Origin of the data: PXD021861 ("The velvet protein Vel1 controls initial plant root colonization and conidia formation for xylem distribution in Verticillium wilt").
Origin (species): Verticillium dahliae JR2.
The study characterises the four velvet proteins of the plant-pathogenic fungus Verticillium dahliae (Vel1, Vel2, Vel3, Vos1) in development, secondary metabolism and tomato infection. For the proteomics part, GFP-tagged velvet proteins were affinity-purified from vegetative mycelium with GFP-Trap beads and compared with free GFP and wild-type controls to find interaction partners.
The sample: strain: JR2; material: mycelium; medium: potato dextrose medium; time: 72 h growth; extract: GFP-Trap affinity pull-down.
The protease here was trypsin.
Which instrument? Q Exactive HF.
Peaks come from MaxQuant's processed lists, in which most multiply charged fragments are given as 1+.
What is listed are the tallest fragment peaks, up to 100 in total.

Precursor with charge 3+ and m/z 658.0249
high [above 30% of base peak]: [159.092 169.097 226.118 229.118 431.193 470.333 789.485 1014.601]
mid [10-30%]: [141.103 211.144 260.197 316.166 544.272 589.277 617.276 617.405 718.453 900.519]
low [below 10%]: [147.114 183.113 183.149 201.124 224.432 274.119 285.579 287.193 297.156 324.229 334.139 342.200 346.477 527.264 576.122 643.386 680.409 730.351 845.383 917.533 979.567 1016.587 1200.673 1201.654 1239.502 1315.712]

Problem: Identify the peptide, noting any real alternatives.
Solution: LDIPAFDWPQATFPLLK, probability 99%

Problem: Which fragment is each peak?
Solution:
1014.601,y9
431.193,PAFD internal
470.333,y4
789.485,y7
159.092,imm W
229.118,b2
169.097,PA internal
226.118,PQ internal
617.276,PAFDW internal
718.453,y6
211.144,IP internal
260.197,y2
316.166,PAF internal
141.103,PA-CO internal
617.405,y5
900.519,y8-NH3
201.124,a2
183.149,IP-CO internal
334.139,AFD internal
147.114,y1
917.533,y8
324.229,PLL internal
342.200,b3
297.156,PQA internal
1315.712,y11
1200.673,y10

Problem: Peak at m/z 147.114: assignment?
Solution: m/z 147.114, ion y1, the last residue (K), charge 1+.

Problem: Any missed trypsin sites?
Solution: No site was missed.

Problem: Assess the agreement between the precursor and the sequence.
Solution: The m/z calculates to 658.0241, so the error is +1.2 ppm.

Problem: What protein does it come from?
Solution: 4-aminobutyrate aminotransferase (BJF96_g4527, A0AA44WIH1), residues 243 to 259 (shared; other genes: 1).